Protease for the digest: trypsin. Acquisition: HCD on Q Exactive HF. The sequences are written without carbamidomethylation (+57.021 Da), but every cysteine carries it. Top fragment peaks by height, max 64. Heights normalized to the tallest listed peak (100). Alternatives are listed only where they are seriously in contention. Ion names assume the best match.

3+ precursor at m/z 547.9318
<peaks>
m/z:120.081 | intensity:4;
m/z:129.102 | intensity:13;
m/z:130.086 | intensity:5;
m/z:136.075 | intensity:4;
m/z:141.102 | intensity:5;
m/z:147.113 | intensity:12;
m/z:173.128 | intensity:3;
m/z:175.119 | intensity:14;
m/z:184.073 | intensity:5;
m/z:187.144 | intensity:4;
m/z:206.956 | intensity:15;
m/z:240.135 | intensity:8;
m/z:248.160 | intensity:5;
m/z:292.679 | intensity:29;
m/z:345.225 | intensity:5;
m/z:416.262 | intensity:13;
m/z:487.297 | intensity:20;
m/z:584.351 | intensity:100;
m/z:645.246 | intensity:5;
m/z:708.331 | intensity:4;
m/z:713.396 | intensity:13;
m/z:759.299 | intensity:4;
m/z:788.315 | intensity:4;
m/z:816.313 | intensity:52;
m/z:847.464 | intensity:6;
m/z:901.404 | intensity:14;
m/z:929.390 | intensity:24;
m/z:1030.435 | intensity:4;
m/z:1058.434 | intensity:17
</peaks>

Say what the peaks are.
175.119 = y1; 240.135 = int PAA; 292.679 = y6++; 345.225 = y3; 416.262 = y4; 487.297 = y5; 584.351 = y6; 645.246 = b5; 713.396 = y7; 759.299 = b7; 788.315 = a8; 816.313 = b8; 901.404 = a9; 929.390 = b9; 1058.434 = b10

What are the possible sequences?
DREEDGGGLEPAAVAR
Probability correct: 99%
Competing matches: none found

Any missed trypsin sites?
Yes, 1; the enzyme did not cut after R2.

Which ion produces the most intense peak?
m/z 584.351 is assigned as y6, that is, the last 6 residues (PAAVAR), charge 1+.

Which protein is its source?
Ribosomal RNA processing protein 36 homolog (RRP36, Q96EU6), residues 24 to 39.